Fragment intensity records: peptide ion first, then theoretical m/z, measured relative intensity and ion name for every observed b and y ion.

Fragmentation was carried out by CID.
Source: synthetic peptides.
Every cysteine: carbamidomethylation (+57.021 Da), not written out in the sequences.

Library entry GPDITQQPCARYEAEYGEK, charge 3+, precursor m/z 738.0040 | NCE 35
270.1085|90 b3
333.1768|10 y3
383.1925|50 b4
484.2402|30 b5
494.7166|10 y8²⁺
496.2402|60 y4
572.7671|30 y9²⁺
608.2856|10 y10²⁺
612.2988|50 b6
688.3010|30 y11²⁺
694.3248|30 b12²⁺
696.3199|50 y6
758.8461|10 b13²⁺
800.8566|240 y13²⁺
825.3625|10 y7
858.8859|30 b15²⁺
864.8859|330 y14²⁺
915.4098|999 y15²⁺
971.9518|200 y16²⁺
988.4258|10 y8
1029.4653|180 y17²⁺

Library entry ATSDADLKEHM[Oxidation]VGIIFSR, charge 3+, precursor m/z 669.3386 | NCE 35
262.1510|10 y2
346.7081|10 y6²⁺
375.1510|50 b4
396.2423|10 y7²⁺
409.2194|80 y3
446.1881|30 b5
466.2220|30 b9²⁺
469.7600|50 y8²⁺
522.3035|130 y4
534.7515|120 b10²⁺
538.2895|110 y9²⁺
561.2151|110 b6
602.8108|70 y10²⁺
608.2692|180 b11²⁺
635.3875|130 y5
657.8033|559 b12²⁺
686.3141|70 b13²⁺
692.4090|400 y6
723.4003|200 y12²⁺
742.8561|50 b14²⁺
780.9138|340 y13²⁺
791.4774|220 y7
799.3981|40 b15²⁺
802.3941|40 b8
816.4323|310 y14²⁺
872.9324|60 b16²⁺
873.9458|370 y15²⁺
916.4484|40 b17²⁺
917.4618|999 y16²⁺
931.4367|100 b9
938.5128|90 y8
967.9857|110 y17²⁺
1068.4956|50 b10
1075.5717|20 y9
1204.6143|10 y10

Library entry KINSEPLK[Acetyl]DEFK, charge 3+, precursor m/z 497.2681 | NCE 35
147.1128|10 y1
269.6290|20 y4²⁺
286.6556|70 b5²⁺
294.1812|70 y2
335.1819|170 b6²⁺
354.6818|160 y5²⁺
356.2292|30 b3
391.7240|160 b7²⁺
423.2238|20 y3
443.2613|30 b4
459.7502|999 y7²⁺
476.7767|450 b8²⁺
524.2715|10 y8²⁺
534.2902|20 b9²⁺
538.2507|420 y4
567.7875|30 y9²⁺
572.3038|649 b5
598.8115|80 b10²⁺
624.8090|30 y10²⁺
669.3566|170 b6
672.3457|130 b11²⁺
681.3510|10 y11²⁺
708.3563|559 y5
782.4407|70 b7
821.4404|50 y6
918.4931|160 y7

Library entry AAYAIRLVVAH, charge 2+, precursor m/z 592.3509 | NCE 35
227.1139|150 y2
306.1448|40 b3
326.1823|130 y3
377.1819|30 b4
404.2636|10 y7²⁺
425.2507|30 y4
429.7634|20 b8²⁺
439.7822|20 y8²⁺
479.2976|30 b9²⁺
490.2660|10 b5
514.8162|20 b10²⁺
521.3138|230 y9²⁺
538.3348|50 y5
556.8324|70 y10²⁺
646.3671|50 b6
694.4359|90 y6
759.4512|60 b7
807.5200|80 y7
858.5196|360 b8
878.5571|80 y8
957.5880|480 b9
1028.6251|999 b10
1041.6204|30 y9

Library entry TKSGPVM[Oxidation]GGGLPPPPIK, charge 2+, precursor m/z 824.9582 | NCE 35
317.1819|30 b3
357.2496|70 y3
374.2034|20 b4
454.3024|230 y4
471.2562|20 b5
549.7842|10 b12²⁺
551.3552|190 y5
570.3246|50 b6
589.8337|10 y12²⁺
598.3106|30 b13²⁺
638.3601|140 y13²⁺
646.8370|100 b14²⁺
648.4079|999 y6
666.8708|100 y14²⁺
695.3634|100 b15²⁺
710.3868|180 y15²⁺
717.3600|90 b7
751.9054|50 b16²⁺
761.4920|120 y7
774.3815|60 b8
818.5134|30 y8
875.5349|80 y9
888.4244|10 b10
932.5564|280 y10
1001.5084|579 b11
1079.5918|130 y11
1098.5612|120 b12
1178.6602|10 y12
1195.6140|70 b13
1275.7130|40 y13
1292.6667|30 b14
1332.7344|90 y14
1419.7665|150 y15
1502.8036|20 b16

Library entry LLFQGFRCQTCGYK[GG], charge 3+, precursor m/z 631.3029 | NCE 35
227.1754|50 b2
261.1557|50 y1
374.2438|10 b3
481.2405|20 y3
502.3024|20 b4
575.7949|10 b9²⁺
593.7582|80 y8²⁺
641.2712|10 y4
667.2924|40 y9²⁺
695.8032|130 y10²⁺
706.3923|10 b6
734.8448|20 b12²⁺
742.3188|20 y5
759.8325|90 y11²⁺
816.3765|60 b13²⁺
833.3666|999 y12²⁺
889.9087|60 y13²⁺

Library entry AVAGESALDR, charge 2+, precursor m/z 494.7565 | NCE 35
171.1128|170 b2
175.1190|30 y1
242.1499|90 b3
290.1459|80 y2
299.1714|30 b4
345.6745|20 y6²⁺
403.2299|310 y3
409.7038|300 y8²⁺
428.2140|120 b5
459.2380|60 y9²⁺
474.2671|120 y4
515.2460|60 b6
561.2991|320 y5
586.2831|80 b7
690.3417|120 y6
699.3672|50 b8
747.3632|330 y7
814.3941|30 b9
818.4003|999 y8

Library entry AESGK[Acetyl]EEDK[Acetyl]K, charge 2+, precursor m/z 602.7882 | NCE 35
201.0870|80 b2
288.1190|40 b3
317.2183|250 y2
345.1405|10 b4
430.7216|50 y6²⁺
432.2453|130 y3
459.2324|30 y7²⁺
502.7484|999 y8²⁺
515.2460|120 b5
561.2878|200 y4
567.2697|40 y9²⁺
644.2886|60 b6
690.3304|380 y5
773.3312|60 b7
860.4360|70 y6
888.3582|180 b8
917.4575|190 y7
1004.4895|450 y8
1058.4636|120 b9

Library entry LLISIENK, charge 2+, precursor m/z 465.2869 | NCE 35
227.1754|400 b2
261.1557|30 y2
295.6609|30 y5²⁺
340.2595|90 b3
352.2029|70 y6²⁺
390.1983|50 y3
427.2915|30 b4
503.2824|50 y4
540.3755|20 b5
590.3144|360 y5
669.4182|10 b6
703.3985|999 y6
816.4825|30 y7

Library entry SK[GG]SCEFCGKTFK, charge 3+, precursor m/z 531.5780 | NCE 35
198.1181|10 y3²⁺
209.1082|10 b3²⁺
290.6763|10 y5²⁺
294.1812|40 y2
330.1772|120 b2
353.6449|10 b5²⁺
370.6916|40 y6²⁺
395.2289|50 y3
417.2092|60 b3
427.1791|30 b6²⁺
444.2258|280 y7²⁺
507.1944|120 b7²⁺
508.7471|80 y8²⁺
523.3239|340 y4
577.2399|30 b4
580.3453|140 y5
588.7625|110 y9²⁺
599.7526|20 b9²⁺
632.2784|999 y10²⁺
650.2764|40 b10²⁺
706.2825|140 b5
723.8107|60 b11²⁺
740.3760|340 y6
753.3474|40 y11²⁺
853.3509|50 b6
887.4444|60 y7
1016.4870|20 y8

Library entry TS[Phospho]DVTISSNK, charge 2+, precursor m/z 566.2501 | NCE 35
261.1557|50 y2
269.0533|40 b2
274.6556|20 y5²⁺
348.1878|200 y3
384.0803|50 b3
432.2271|30 y8²⁺
435.2198|999 y4
483.1487|300 b4
515.7263|20 y9²⁺
548.3038|519 y5
584.1964|30 b5
649.3515|719 y6
697.2804|70 b6
748.4199|130 y7
784.3124|20 b7
863.4469|140 y8
871.3445|10 b8
985.3874|30 b9
1030.4452|20 y9

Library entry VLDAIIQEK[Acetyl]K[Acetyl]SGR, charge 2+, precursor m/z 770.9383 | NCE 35
232.1404|80 y2
319.1725|340 y3
328.1867|60 b3
399.2238|270 b4
458.7460|30 y7²⁺
489.2780|480 y4
512.3079|440 b5
515.2880|30 y8²⁺
526.8030|30 b9²⁺
571.8300|30 y9²⁺
607.3486|100 y10²⁺
611.8557|50 b10²⁺
625.3920|400 b6
655.3718|70 b11²⁺
659.3835|400 y5
664.8621|170 y11²⁺
721.4041|70 y12²⁺
753.4505|519 b7
788.4261|500 y6
882.4931|240 b8
916.4847|839 y7
1029.5687|999 y8
1052.5986|340 b9
1142.6528|180 y9
1213.6899|70 y10
1222.7042|519 b10
1309.7362|260 b11
1328.7168|60 y11
1366.7577|80 b12

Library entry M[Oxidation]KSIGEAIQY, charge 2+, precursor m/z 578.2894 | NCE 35
182.0812|80 y1
276.1376|60 b2
310.1397|270 y2
363.1697|30 b3
367.1811|70 b7²⁺
423.2238|250 y3
476.2537|130 b4
487.7524|999 b9²⁺
494.2609|110 y4
533.2752|40 b5
623.3035|20 y5
662.3178|250 b6
680.3250|100 y6
733.3549|310 b7
793.4091|30 y7
846.4390|649 b8
880.4411|50 y8
974.4976|150 b9

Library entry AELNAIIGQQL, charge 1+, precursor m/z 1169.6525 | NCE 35
428.2140|40 b4
445.2405|20 y4
499.2511|60 b5
558.3246|460 y5
612.3351|290 b6
671.4086|140 y6
725.4192|589 b7
742.4457|90 y7
782.4407|150 b8
856.4887|50 y8
910.4993|599 b9
969.5728|100 y9
1038.5579|999 b10